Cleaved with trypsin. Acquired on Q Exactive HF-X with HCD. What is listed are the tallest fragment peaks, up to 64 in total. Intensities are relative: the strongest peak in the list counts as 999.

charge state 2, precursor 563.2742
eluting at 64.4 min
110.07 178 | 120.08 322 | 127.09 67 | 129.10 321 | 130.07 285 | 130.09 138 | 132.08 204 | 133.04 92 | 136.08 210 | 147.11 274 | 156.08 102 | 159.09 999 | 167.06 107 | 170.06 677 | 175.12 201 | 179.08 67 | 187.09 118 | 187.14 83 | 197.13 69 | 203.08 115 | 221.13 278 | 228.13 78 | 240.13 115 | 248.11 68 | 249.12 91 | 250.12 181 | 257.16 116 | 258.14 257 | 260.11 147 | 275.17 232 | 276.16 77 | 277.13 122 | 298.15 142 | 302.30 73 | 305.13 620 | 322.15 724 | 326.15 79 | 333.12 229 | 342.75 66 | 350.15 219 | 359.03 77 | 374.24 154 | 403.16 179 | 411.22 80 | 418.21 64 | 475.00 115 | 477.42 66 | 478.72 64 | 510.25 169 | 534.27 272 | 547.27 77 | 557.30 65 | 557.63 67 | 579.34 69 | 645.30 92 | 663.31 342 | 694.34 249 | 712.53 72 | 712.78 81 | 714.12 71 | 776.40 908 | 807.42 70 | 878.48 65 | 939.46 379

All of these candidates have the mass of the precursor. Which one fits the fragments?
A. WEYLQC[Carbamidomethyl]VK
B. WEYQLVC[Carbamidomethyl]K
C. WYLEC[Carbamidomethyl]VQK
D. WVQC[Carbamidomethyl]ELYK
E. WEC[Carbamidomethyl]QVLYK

C
Matched b and y ion counts: 3 for A, 2 for B, 8 for C, 2 for D and 2 for E.

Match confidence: 0.99
Assignments: {"129.10": "y1-18", "130.09": "y1-17", "133.04": "imm C(cam)", "136.08": "imm Y", "147.11": "y1", "159.09": "imm W", "228.13": "internal VQ", "257.16": "y2-18", "258.14": "y2-17", "260.11": "internal C[Carbamidomethyl]V", "275.17": "y2", "322.15": "a2", "350.15": "b2", "374.24": "y3", "403.16": "internal LEC[Carbamidomethyl]", "534.27": "y4", "645.30": "y5-18", "663.31": "y5", "776.40": "y6", "939.46": "y7"}